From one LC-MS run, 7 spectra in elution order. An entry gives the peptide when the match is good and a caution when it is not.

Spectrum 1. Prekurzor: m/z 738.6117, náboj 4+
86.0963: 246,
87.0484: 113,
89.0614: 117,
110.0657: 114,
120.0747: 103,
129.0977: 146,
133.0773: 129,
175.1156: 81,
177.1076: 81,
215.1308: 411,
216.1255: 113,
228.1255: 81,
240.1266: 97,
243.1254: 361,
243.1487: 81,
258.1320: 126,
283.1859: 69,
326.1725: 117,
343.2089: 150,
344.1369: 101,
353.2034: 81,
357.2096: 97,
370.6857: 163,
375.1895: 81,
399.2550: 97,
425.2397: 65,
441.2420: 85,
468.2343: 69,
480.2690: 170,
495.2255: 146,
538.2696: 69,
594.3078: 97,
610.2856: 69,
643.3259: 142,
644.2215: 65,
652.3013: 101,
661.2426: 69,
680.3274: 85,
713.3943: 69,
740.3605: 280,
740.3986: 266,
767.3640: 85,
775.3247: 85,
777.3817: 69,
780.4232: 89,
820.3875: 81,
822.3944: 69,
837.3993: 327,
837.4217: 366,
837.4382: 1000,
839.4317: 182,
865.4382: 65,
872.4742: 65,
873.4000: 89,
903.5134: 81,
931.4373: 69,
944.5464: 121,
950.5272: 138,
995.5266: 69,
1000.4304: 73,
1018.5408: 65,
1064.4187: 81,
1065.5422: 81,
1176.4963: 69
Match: LEIGSLVEDDFHNFSALNLPPYHPAR, 0.90
Stretches of unproven order: L1-N18, P24-A25
Peak annotations: 837.4382 y7, 740.3986 y6, 86.0963 immonium L/I, 480.2690 y4, 343.2089 y3, 643.3259 y5, 950.5272 y8, 175.1156 y1

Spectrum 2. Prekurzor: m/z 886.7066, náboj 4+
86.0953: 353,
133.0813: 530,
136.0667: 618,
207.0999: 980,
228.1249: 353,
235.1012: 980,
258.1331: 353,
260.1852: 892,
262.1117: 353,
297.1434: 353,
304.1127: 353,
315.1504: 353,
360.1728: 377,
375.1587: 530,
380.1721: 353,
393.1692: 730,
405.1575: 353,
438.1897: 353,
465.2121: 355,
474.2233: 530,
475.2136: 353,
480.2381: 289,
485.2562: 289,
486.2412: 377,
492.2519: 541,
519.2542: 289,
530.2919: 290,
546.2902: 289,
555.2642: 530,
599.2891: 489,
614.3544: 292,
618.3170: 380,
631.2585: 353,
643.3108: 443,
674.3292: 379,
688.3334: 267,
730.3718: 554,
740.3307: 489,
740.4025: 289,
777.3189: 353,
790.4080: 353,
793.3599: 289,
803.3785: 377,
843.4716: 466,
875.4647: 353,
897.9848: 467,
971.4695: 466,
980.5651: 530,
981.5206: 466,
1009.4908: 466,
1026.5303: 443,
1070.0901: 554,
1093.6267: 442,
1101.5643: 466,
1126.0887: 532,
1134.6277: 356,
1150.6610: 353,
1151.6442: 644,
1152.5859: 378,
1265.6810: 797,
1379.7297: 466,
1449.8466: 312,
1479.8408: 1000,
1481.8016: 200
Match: AYASVITTSDVAVQSGSLSNLTLNGIHLGDIADIK, 0.60
Peak annotations: 1479.8408 y14, 1265.6810 y12, 393.1692 b4, 1151.6442 y11, 492.2519 b5, 981.5206 y9, 1009.4908 b10, 1134.6277 y11-NH3, 86.0953 immonium L/I, 740.4025 y14^2

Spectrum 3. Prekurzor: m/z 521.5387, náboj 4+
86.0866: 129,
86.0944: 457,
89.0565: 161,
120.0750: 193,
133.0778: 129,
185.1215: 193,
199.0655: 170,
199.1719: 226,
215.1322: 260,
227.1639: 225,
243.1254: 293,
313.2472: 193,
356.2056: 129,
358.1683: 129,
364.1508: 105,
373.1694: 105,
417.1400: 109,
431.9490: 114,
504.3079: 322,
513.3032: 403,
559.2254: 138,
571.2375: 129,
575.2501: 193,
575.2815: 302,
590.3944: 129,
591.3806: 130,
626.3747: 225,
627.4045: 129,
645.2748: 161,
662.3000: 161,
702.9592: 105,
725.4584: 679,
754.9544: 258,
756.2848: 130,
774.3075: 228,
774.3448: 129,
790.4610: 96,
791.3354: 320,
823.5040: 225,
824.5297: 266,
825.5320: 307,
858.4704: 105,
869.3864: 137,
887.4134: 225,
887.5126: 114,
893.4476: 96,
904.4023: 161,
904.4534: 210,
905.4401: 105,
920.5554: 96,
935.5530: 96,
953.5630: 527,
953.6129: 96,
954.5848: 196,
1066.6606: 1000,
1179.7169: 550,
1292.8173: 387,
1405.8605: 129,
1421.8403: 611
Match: ALENFSELLIEVVLTHKK, 0.90
Stretches of unproven order: A1-F5, S6-E7, V13-K18
Peak annotations: 1066.6606 y9, 725.4584 y6, 953.5630 y8, 86.0944 immonium L/I, 1292.8173 y11, 575.2815 b5, 824.5297 y7, 754.9544 y13^2, 887.4134 b8-NH3, 904.4534 b8, 774.3448 b7-NH3, 364.1508 internal FSE, 935.5530 y8-H2O

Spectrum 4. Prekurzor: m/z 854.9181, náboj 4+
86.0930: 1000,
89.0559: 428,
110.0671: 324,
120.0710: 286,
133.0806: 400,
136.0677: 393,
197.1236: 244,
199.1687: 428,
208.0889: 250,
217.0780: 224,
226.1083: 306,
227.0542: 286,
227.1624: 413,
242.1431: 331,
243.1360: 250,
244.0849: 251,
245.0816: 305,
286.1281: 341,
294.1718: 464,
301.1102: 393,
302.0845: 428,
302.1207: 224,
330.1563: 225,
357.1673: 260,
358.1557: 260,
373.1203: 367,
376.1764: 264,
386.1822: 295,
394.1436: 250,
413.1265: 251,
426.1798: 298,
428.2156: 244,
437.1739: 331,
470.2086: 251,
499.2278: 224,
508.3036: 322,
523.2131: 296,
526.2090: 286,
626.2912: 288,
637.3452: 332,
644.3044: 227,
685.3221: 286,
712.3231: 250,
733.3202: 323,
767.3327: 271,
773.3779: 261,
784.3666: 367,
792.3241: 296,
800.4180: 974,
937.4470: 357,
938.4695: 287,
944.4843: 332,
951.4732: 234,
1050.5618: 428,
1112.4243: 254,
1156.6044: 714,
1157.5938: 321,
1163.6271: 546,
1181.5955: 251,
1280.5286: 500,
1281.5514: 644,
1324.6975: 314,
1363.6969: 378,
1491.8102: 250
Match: ILQDEGIEFVFTHANNPQEALLHYETLFK, 0.90
Stretches of unproven order: I1-H13, A14-P17, Q18-A20, L22-H23, T26-K29
Peak annotations: 800.4180 y6, 1163.6271 y9, 1050.5618 y8, 944.4843 y16^2, 637.3452 y5, 508.3036 y4, 1491.8102 y12

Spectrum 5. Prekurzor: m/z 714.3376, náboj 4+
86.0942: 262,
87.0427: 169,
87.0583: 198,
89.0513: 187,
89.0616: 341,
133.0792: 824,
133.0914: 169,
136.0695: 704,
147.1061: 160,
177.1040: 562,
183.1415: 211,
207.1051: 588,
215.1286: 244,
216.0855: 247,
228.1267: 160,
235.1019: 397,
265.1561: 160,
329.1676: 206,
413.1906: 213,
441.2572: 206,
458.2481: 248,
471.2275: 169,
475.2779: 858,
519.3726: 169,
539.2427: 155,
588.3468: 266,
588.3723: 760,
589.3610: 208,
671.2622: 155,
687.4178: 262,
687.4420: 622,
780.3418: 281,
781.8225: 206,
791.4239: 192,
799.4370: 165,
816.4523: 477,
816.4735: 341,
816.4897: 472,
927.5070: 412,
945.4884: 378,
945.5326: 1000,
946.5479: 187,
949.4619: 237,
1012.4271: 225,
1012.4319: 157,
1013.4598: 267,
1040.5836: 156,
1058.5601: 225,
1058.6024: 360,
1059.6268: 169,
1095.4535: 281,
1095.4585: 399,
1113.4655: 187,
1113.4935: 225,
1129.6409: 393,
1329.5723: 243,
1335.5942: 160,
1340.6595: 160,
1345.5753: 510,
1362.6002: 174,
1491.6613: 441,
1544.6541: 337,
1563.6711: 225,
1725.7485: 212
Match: YAPLSDEHTTMTYSQALEEVLNTLK, 0.90
Stretches of unproven order: Y1-Q15, L21-K25
Peak annotations: 945.5326 y8, 588.3723 y5, 687.4420 y6, 816.4897 y7, 927.5070 y8-H2O, 1129.6409 y10, 1058.6024 y9, 86.0942 immonium L/I, 1329.5723 b12-H2O, 1725.7485 b15, 1040.5836 y9-H2O

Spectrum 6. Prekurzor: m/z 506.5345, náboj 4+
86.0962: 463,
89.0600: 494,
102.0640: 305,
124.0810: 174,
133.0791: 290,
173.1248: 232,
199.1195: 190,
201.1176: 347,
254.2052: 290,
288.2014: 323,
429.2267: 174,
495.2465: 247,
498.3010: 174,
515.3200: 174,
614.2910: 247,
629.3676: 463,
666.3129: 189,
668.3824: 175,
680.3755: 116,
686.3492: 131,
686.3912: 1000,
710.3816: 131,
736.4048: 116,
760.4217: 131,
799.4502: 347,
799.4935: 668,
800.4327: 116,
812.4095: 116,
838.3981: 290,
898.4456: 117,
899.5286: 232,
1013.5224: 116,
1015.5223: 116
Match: SLVENAIEVGIVIGGGNIIR, 0.90
Stretches of unproven order: S1-E4, N5-V12, N17-I18, I19-R20
Peak annotations: 686.3912 y7, 799.4935 y8, 86.0962 immonium L/I, 629.3676 y6, 288.2014 y2, 173.1248 a2, 429.2267 b4, 498.3010 y4-NH3, 515.3200 y4, 710.3816 b7-NH3

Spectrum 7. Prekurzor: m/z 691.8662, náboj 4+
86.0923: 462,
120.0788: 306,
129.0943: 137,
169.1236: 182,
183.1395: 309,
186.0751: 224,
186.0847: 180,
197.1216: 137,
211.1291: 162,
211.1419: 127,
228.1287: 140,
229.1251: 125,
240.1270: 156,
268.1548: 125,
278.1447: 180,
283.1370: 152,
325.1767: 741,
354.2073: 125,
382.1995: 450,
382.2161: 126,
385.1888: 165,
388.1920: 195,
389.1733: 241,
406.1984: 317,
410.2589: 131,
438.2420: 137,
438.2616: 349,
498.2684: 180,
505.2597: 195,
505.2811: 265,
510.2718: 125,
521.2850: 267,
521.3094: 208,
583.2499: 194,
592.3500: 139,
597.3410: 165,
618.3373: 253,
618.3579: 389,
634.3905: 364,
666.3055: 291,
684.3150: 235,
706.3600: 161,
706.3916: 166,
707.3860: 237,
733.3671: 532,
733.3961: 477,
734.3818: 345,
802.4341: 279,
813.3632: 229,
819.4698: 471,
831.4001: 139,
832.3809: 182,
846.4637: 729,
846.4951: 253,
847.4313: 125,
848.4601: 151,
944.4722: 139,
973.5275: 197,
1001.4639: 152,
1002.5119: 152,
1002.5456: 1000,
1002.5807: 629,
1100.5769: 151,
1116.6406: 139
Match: ANPVPINIPIGAEDTFIGVIDLVQMK, 0.90
Stretches of unproven order: A1-N2, P5-I6, P9-I17, G18-V19, V23-K26
Peak annotations: 846.4637 y7, 1002.5807 y9, 733.3961 y6, 819.4698 b8, 618.3579 y5, 634.3905 internal PVPINI, 120.0788 immonium F, 802.4341 b8-NH3, 505.2811 y4, 521.3094 internal PVPIN, 973.5275 y18^2, 186.0847 b2, 706.3916 b7, 283.1370 b3, 592.3500 b6, 382.2161 b4

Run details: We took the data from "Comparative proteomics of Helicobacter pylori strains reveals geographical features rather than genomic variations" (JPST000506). The protease used was trypsin.